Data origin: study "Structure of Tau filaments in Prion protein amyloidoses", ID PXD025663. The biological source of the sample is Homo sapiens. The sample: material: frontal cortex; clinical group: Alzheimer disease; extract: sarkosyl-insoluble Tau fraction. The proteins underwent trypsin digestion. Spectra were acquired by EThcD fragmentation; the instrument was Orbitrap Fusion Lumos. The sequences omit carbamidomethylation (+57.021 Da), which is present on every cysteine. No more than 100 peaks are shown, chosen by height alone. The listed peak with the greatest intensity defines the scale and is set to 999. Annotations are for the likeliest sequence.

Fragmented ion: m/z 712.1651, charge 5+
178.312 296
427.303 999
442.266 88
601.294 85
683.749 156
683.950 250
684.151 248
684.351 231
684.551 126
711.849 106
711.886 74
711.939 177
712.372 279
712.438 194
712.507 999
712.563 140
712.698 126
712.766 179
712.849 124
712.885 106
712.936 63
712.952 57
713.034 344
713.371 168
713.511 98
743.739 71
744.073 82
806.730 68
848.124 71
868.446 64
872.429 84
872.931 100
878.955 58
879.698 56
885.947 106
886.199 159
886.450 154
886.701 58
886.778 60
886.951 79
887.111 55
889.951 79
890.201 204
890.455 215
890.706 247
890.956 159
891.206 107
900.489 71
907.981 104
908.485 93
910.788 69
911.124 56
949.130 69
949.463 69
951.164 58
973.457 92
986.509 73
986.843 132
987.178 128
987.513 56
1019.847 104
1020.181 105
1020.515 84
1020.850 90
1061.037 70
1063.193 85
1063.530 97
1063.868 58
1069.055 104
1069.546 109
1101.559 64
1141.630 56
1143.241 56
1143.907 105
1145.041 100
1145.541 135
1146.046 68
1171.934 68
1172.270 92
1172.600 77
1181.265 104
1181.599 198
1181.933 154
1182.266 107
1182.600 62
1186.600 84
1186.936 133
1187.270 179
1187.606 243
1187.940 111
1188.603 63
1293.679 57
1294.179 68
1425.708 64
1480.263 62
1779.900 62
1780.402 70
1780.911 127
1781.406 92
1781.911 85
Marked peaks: c7 at 601.29; y31⁵⁺ at 683.75; y31⁵⁺ isotope at 683.95; y31⁵⁺ 2nd isotope at 684.15; y31⁵⁺ 3rd isotope at 684.35; y18³⁺ at 743.74; y18³⁺ isotope at 744.07; c18²⁺ at 872.43; c18²⁺ isotope at 872.93; precursor⁴⁺ at 889.95; precursor⁴⁺ isotope at 890.20; precursor⁴⁺ 2nd isotope at 890.46; precursor⁴⁺ 3rd isotope at 890.71; z8 at 900.49; z15²⁺ at 907.98; z15²⁺ isotope at 908.49; c11 at 973.46; z26³⁺ at 986.51; z26³⁺ isotope at 986.84; z26³⁺ 2nd isotope at 987.18; z26³⁺ 3rd isotope at 987.51; c29³⁺ at 1019.85; c29³⁺ isotope at 1020.18; c29³⁺ 2nd isotope at 1020.52; c29³⁺ 3rd isotope at 1020.85; z10 at 1141.63; c32³⁺ at 1143.24; c22²⁺ at 1145.04; c22²⁺ isotope at 1145.54; c22²⁺ 2nd isotope at 1146.05
ID: AAPEASGTPSSDAVSRLEEEMRKLQATVQELQK
ID confidence: high, 90%
Modifications: none
Monoisotopic mass: 3555.7839 Da
Precursor mass error: +1.5 ppm
Explained intensity: 28%
Backbone bonds with an ion: 10 of 32
Organism: Homo sapiens
Observed mass: 3555.789 Da
Order not fixed by the main ion series: P3-G7, T8-S11, D12-S15, R16-E18, E19-R22, L24-Q25, A26-Q29, E30-Q32